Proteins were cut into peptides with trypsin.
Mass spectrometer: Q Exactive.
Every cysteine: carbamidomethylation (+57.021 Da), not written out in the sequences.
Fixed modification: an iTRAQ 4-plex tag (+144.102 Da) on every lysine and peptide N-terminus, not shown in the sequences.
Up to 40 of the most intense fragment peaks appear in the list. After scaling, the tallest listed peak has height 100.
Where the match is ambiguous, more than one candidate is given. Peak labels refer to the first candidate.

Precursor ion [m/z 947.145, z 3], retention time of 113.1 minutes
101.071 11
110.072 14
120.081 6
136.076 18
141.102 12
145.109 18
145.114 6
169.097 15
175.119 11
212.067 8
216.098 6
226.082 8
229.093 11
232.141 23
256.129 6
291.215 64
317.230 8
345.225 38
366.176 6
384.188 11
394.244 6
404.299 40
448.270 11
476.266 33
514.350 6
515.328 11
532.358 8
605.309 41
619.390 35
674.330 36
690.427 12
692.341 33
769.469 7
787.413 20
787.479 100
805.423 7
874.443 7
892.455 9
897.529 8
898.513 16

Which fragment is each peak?
| m/z | ion |
|---|---|
| 291.215 | y1+ |
| 404.299 | y2+ |
| 532.358 | y3+ |
| 619.390 | y4+ |
| 690.427 | y5+ |
| 787.479 | y6+ |
| 394.244 | y6++ |
| 232.141 | b1+ |
| 345.225 | b2+ |
| 476.266 | b3+ |
| 605.309 | b4+ |
| 692.341 | b5+ |
| 805.423 | b6+ |
| 892.455 | b7+ |
| 514.350 | y3-H2O+ |
| 515.328 | y3-NH3+ |
| 769.469 | y6-H2O+ |
| 897.529 | y7-H2O+ |
| 898.513 | y7-NH3+ |
| 674.330 | b5-H2O+ |
| 787.413 | b6-H2O+ |
| 874.443 | b7-H2O+ |
| 317.230 | a2+ |
| 448.270 | a3+ |
| 141.102 | int. PA-CO |
| 169.097 | int. PA |
| 216.098 | int. SQ |
| 229.093 | int. NN |
| 256.129 | int. PAS |
| 384.188 | int. QPAS |
| 101.071 | imm Q |
| 136.076 | imm Y |
| 145.109 | cleaved tag |

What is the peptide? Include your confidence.
SIMESLSGNQNNNNNYQPASQLK
P(correct): 90%

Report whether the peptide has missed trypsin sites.
No site was missed.

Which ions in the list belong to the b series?
b1, b2, b3, b4, b5, b6 and b7.